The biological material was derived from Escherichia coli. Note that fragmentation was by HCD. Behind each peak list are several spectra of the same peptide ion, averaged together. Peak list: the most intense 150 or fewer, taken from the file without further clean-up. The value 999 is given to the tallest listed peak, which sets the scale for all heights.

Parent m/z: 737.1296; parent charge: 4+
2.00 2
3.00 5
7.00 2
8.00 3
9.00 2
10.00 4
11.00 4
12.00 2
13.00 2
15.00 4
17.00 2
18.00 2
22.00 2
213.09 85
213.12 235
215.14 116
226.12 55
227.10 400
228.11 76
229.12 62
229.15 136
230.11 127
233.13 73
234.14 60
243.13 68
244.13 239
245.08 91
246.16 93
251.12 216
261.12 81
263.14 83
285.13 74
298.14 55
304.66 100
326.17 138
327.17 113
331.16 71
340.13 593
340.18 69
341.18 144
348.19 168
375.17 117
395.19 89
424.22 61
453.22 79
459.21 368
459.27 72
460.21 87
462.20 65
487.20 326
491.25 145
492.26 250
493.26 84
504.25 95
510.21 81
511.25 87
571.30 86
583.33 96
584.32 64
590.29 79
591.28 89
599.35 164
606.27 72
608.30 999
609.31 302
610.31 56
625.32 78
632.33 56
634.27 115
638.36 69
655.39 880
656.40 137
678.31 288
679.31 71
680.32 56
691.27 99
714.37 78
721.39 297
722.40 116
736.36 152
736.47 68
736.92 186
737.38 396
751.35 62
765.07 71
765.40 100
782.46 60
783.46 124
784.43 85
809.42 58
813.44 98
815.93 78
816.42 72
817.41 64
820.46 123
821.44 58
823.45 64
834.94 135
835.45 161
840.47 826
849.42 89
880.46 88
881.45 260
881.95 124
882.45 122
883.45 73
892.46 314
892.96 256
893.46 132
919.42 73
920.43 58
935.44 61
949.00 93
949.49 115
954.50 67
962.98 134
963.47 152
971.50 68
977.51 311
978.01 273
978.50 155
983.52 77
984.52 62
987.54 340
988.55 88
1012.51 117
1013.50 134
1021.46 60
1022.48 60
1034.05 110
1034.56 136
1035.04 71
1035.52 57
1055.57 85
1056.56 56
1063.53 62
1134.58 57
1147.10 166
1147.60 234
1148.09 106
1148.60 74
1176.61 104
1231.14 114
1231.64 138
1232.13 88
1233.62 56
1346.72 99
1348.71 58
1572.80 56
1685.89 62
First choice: SIPADPAPELGLDTSR(cit)PIMYVLPYNSK (90%)
PTMs: citrullination on R16
Elemental formula: C133H209N31O42S
Monoisotopic mass: 2944.4892 Da
Intensity explained: 17%
Bonds covered: 9 of 26
Source protein: Glycerol-3-phosphate acyltransferase (plsB, P0A7A7)
Position in protein: 24-50
Order not shown by the fragments: S1-D5, P6-D13, T14-M19, S26-K27
Assignments: 234.14 y2+, 304.66 y5++, 331.16 y3-NH3+, 348.19 y3+, 492.26 y8++, 511.25 y4+, 590.29 y5-H2O+, 591.28 y5-NH3+, 608.30 y5+, 609.31 y5+ isotope, 610.31 y5+ 2nd isotope, 721.39 y6+, 722.40 y6+ isotope, 820.46 y7+, 821.44 y22+++, 835.45 y14++, 983.52 y8+, 984.52 y8+ isotope, 1063.53 b20++